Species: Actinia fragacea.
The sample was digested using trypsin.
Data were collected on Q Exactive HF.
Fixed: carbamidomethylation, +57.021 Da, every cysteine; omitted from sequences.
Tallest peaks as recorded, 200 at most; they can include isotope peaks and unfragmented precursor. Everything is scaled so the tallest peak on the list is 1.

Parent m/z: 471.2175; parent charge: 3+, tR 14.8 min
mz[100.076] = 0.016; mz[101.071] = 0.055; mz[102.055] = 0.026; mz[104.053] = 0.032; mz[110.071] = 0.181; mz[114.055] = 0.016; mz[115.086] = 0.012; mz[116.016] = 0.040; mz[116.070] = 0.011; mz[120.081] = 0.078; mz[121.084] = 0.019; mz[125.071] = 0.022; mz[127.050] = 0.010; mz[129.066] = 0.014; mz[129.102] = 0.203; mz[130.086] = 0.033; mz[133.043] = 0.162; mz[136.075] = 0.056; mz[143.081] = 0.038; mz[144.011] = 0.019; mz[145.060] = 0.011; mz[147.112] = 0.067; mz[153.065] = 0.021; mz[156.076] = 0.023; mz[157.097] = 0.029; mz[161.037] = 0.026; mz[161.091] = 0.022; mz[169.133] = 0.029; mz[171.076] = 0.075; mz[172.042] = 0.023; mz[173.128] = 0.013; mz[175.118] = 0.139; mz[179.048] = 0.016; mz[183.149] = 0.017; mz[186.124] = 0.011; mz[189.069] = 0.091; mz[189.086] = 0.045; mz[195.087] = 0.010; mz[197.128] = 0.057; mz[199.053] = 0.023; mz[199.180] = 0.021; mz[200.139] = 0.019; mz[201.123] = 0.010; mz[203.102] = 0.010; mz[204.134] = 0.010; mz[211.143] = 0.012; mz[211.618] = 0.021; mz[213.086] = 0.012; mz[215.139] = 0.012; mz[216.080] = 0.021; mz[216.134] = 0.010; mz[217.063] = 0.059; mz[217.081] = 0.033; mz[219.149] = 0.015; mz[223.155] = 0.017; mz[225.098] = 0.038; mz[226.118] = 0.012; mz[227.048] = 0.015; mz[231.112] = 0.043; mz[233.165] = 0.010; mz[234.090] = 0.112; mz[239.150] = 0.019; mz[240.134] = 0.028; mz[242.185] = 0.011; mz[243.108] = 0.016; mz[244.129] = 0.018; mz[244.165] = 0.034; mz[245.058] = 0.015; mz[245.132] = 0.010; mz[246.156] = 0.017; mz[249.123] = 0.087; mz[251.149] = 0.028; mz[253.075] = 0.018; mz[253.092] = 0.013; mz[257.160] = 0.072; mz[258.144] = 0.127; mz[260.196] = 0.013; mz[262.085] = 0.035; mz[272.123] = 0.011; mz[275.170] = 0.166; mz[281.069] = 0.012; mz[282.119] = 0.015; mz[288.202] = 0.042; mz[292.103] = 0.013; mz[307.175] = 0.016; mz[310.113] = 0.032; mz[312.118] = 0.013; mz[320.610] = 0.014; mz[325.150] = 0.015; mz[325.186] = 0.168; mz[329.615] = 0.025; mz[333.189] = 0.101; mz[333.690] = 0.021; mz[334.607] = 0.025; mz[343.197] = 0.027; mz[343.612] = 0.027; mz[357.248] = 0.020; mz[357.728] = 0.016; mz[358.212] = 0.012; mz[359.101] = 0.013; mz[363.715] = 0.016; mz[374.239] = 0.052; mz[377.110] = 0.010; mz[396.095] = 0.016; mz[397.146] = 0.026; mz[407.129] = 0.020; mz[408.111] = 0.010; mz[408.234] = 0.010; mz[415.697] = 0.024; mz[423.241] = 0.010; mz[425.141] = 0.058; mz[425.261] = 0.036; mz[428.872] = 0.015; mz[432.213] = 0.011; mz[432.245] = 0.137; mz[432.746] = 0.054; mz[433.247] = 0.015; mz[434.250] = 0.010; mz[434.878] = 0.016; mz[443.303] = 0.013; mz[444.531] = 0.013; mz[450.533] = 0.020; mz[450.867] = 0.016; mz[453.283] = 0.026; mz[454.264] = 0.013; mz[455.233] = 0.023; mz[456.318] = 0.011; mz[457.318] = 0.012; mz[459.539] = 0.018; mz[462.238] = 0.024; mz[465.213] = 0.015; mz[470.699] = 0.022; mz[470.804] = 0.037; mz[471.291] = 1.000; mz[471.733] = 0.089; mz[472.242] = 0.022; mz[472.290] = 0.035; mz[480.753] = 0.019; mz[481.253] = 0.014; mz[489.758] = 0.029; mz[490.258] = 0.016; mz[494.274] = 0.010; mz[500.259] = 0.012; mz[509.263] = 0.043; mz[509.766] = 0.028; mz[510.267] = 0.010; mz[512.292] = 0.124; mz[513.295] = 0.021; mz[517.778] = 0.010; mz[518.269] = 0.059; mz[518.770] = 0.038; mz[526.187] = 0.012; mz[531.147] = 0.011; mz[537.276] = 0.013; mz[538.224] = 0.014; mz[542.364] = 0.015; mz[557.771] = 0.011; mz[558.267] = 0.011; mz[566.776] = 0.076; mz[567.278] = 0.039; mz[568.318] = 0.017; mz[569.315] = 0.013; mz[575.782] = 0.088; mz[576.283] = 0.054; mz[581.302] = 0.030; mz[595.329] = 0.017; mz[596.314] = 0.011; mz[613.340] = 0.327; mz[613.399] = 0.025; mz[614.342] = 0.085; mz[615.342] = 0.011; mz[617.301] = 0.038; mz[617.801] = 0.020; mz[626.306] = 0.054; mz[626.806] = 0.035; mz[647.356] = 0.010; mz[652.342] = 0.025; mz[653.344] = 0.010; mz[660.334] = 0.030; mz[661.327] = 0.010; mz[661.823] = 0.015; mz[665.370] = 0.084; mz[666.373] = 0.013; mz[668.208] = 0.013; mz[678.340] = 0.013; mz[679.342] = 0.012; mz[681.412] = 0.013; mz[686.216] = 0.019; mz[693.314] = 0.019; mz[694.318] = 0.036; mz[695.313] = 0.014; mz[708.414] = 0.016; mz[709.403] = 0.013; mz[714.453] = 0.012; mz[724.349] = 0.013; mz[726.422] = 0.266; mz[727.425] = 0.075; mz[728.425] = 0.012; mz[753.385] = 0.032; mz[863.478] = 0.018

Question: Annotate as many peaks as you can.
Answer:
175.12 → y1+ +R
288.20 → y2+ +L
425.26 → y3+ +H
512.29 → y4+ +S
613.34 → y5+ +T
307.18 → y5++
726.42 → y6+ +L
363.72 → y6++
863.48 → y7+ +H
432.25 → y7++
489.76 → y8++ +N[Deamidated]
518.27 → y9++ +G
575.78 → y10++ +D
626.31 → y11++ +T
262.09 → b2+ +CT
377.11 → b3+ +D
686.22 → b6+ +GN[Deamidated]H
343.61 → b6++
408.23 → y3-NH3+
595.33 → y5-H2O+
596.31 → y5-NH3+
708.41 → y6-H2O+
709.40 → y6-NH3+
423.24 → y7-H2O++
480.75 → y8-H2O++
509.26 → y9-H2O++
566.78 → y10-H2O++
617.30 → y11-H2O++
359.10 → b3-H2O+
531.15 → b5-H2O+
668.21 → b6-H2O+
334.61 → b6-H2O++
133.04 → a1+
234.09 → a2+
465.21 → precursor-H2O+++
161.09 → int TS-CO
171.08 → int TS-H2O
189.09 → int TS
197.13 → int LT-H2O
215.14 → int LT
217.08 → int TD
223.16 → int HL-CO
225.10 → int SH
251.15 → int HL
253.09 → int N[Deamidated]H
310.11 → int GN[Deamidated]H
425.14 → int DGN[Deamidated]H
110.07 → Imm-H
432.75 → y7++ isotope
433.25 → y7++ 2nd isotope
481.25 → y8-H2O++ isotope
490.26 → y8++ isotope
509.77 → y9-H2O++ isotope
510.27 → y9-H2O++ 2nd isotope
513.30 → y4+ isotope
518.77 → y9++ isotope
567.28 → y10-H2O++ isotope
576.28 → y10++ isotope
614.34 → y5+ isotope
615.34 → y5+ 2nd isotope
617.80 → y11-H2O++ isotope
626.81 → y11++ isotope
727.43 → y6+ isotope
728.43 → y6+ 2nd isotope

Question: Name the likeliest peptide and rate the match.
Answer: CTDGN[Deamidated]HLTSHLR
Posterior probability: 99%

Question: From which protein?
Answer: GFP-like non-fluorescent chromoprotein FP595 (LOC116302120, A0A6P8ILA5, Actinia tenebrosa), residues 164 to 175 (other genes whose proteins hold it: 5).

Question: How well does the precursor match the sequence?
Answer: m/z calculated: 471.2176. Resulting error: -0.2 ppm.

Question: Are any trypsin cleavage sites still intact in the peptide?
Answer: Zero missed sites.

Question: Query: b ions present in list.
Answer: b2, b3 and b6.